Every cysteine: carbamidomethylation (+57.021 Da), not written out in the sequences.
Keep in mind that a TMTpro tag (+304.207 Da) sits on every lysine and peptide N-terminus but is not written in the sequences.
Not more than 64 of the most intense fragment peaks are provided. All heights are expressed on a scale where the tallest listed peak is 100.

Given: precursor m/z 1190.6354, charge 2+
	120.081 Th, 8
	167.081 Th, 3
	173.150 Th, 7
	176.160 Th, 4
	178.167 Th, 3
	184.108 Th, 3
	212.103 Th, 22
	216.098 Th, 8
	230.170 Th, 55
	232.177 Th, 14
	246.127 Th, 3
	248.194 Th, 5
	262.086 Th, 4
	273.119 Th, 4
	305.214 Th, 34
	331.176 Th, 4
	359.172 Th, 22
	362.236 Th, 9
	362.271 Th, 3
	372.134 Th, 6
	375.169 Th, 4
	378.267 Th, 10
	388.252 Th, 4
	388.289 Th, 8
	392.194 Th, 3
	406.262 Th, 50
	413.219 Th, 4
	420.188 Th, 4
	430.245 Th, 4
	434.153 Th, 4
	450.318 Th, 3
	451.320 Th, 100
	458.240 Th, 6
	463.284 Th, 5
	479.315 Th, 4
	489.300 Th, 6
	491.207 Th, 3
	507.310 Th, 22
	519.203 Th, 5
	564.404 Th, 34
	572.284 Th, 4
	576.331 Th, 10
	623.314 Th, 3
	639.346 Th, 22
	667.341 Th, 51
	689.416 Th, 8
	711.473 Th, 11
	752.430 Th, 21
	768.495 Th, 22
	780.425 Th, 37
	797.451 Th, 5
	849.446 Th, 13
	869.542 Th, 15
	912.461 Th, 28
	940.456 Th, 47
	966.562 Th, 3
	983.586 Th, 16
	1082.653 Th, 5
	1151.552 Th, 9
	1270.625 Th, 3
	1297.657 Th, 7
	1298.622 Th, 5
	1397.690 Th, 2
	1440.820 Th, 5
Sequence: TTCLCPNFVNTGFIK
Estimated confidence: 0.99
Next best: none
Molecular formula: C94[13C]14H172N22[15N]4O29S2
Mass error: -0.6 ppm
Explained intensity: 78%
Cleavages seen: 13 of 14
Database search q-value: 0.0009
Measured neutral mass: 2379.256 Da
Ions assigned: 451.320 is y1, 667.341 is b3, 406.262 is b1, 940.456 is b5, 780.425 is b4, 305.214 is whole tag, 564.404 is y2, 912.461 is a5, 359.172 is PNF internal, 768.495 is y4, 639.346 is a3, 212.103 is PN internal, 507.310 is b2, 752.430 is a4, 983.586 is y6, 869.542 is y5, 711.473 is y3, 378.267 is a1, 1151.552 is b7, 120.081 is immonium F, 216.098 is NT internal, 489.300 is b2-H2O, 372.134 is CPN internal, 458.240 is PNFV internal, 1082.653 is y7, 1298.622 is b8, 1440.820 is y10, 519.203 is CPNF internal, 262.086 is TC internal, 420.188 is NTGF internal, 479.315 is a2, 273.119 is NTG internal, 572.284 is PNFVN internal, 434.153 is CLC internal, 375.169 is TCL internal, 966.562 is y6-NH3, 1270.625 is a8, 184.108 is PN-CO internal, 1397.690 is b9

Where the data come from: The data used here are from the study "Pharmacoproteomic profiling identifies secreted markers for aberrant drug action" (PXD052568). The sample analysed here came from Homo sapiens. Enzymatic digestion was performed using trypsin.